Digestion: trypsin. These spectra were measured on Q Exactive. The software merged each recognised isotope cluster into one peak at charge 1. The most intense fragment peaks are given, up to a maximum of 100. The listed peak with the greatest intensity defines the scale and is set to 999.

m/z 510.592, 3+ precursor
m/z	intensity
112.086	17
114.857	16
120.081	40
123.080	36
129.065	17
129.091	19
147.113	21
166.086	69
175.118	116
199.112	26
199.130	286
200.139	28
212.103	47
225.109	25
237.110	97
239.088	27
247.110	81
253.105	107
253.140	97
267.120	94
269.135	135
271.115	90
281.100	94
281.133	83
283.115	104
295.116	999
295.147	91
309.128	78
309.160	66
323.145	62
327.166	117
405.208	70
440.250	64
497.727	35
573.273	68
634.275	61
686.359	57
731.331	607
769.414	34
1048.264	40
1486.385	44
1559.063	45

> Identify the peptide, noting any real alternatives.
* VM[+15.9949]PTQLIPNDTER: almost certain, 99%

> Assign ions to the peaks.
ion	m/z
imm R-NH3	112.09
y1	175.12
b2	247.11
y5-NH3++	309.13
internal PTQ	327.17
y3	405.21
internal PTQL	440.25
b5	573.27
y5	634.28
b6	686.36
y6	731.33

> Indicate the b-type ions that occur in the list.
b2, b5 and b6.